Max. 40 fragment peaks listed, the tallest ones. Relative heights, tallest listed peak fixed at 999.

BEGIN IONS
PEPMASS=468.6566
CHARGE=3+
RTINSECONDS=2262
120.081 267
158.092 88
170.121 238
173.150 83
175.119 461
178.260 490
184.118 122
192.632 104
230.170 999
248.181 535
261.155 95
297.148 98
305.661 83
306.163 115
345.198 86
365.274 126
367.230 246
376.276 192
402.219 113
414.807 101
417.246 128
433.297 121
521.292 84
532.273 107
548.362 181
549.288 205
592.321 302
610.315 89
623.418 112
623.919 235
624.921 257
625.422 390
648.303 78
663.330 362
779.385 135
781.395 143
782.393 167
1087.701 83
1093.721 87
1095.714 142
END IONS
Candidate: [TMT6plex]-GK[TMT6plex]LVTAK[TMT6plex], 90%
PTMs: a TMT 6/10/11-plex tag on the N-terminus, a TMT 6/10/11-plex tag on K2 and a TMT 6/10/11-plex tag on K7; Calculated monoisotopic mass: 1402.9480 Da; Precursor mass error: -0.0 ppm; Cleavages seen: 2 of 6; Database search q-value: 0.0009; Order not shown by the fragments: G1-V4, T5-A6
Peak identities: 230.170 (whole tag), 376.276 (y1), 548.362 (y3)

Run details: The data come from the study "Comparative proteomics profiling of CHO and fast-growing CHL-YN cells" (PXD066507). Species sampled: Cricetulus griseus. Conditions of this sample: tmt channels: CHO-K1-IgG cells, CHL-YN-IgG cells, lung tissue (triplicates); fraction: 23. Proteolysis was carried out with trypsin. MS2 spectra: HCD, acquired on Orbitrap Fusion Lumos.